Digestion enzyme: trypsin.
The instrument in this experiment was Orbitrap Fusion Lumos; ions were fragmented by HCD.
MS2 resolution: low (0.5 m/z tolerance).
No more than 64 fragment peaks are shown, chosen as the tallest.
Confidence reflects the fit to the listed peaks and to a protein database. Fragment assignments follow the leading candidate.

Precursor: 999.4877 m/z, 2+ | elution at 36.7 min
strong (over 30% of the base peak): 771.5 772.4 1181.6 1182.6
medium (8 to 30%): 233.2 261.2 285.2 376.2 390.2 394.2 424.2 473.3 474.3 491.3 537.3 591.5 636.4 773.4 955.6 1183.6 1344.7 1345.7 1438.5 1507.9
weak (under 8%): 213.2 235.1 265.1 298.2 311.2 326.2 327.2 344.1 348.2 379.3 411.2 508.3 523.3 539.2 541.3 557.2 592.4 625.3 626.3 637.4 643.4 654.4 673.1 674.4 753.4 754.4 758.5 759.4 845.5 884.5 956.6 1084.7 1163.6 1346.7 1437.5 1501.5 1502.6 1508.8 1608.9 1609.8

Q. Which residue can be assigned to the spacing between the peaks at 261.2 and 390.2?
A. The observed gap, 129.0, agrees with the residue mass of glutamate (E), 129.0.

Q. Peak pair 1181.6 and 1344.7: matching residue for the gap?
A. Spacing 163.1 -> tyrosine (Y), residue mass 163.1.

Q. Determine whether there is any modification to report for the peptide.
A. Negative.

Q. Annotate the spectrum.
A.
a2 or y2-17	233.2
b2	261.2
b3	390.2
y4	424.2
b4-18	473.3
b4	491.3
y5	537.3
y11^2	591.5
a5	626.3
b5-18	636.4
b5-18+i	637.4
b5	654.4
y6	674.4
y7-18	753.4
y7	771.5
y7+i	772.4
y8	884.5
y9	955.6
y9+i	956.6
y10	1084.7
y11-18	1163.6
y11	1181.6
y11+i	1182.6
y12	1344.7
y12+i	1345.7
y13	1507.9
y13+i	1508.8
y14	1608.9
y14+i	1609.8

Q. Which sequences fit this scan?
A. FIETYYPEAIPHLSSCK (confidence 0.99)